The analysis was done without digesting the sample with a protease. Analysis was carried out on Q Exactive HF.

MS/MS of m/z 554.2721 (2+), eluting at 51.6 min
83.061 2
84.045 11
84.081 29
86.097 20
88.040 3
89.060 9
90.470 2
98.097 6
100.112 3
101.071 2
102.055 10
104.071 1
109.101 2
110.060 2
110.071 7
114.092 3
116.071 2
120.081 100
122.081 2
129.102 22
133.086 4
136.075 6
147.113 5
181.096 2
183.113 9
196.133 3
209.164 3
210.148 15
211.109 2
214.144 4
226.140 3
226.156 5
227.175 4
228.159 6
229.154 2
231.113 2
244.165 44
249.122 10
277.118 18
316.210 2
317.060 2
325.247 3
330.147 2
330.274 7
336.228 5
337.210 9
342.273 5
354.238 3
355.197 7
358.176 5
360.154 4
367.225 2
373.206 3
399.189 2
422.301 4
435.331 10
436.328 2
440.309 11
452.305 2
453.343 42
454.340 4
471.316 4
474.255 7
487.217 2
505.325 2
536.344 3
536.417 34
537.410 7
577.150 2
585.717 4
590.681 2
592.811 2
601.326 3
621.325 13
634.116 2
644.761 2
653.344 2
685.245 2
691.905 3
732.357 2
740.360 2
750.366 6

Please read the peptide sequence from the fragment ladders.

Taking the precursor at m/z 554.2721 with its charge of 2+, we get a neutral mass of 1106.530 Da.

y ladder as read from the C-terminus, with water plus a proton (19.018) as the base:
y1 147.113: +128.095 = K
y2 244.165: +97.052 = P
y3 373.206: +129.041 = E
y4 474.255: +101.049 = T
y5 621.325: +147.070 = F
y6 750.366: +129.041 = E
What remains between the final y ion and the whole peptide (MH+)? 357.17 = an unread stretch

Start at 1.007 (a proton) and follow the b series from the N-terminus:
b? 211.109: +210.102 = an unread stretch
b? 358.176: +147.067 = F
b? 487.217: +129.041 = E

These steps get as far as <210.102>FEFTEPK, leaving the gaps open.

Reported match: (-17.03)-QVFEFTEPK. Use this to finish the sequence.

210.102: (-17.03)-QV, 210.100 by calculation
The peptide's calculated mass is 1106.528 Da.

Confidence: confident
Peak identities: 147.113 -> y1 +K, 244.165 -> y2 +P, 373.206 -> y3 +E, 474.255 -> y4 +T, 621.325 -> y5 +F, 750.366 -> y6 +E, 211.109 -> b2 +(-17.03)-QV, 358.176 -> b3 +F, 487.217 -> b4 +E, 129.102 -> y1-H2O, 226.156 -> y2-H2O, 355.197 -> y3-H2O, 732.357 -> y6-H2O, 84.045 -> a1, 183.113 -> a2, 84.081 -> Imm-K-NH3, 101.071 -> Imm-Q, 102.055 -> Imm-E, 120.081 -> Imm-F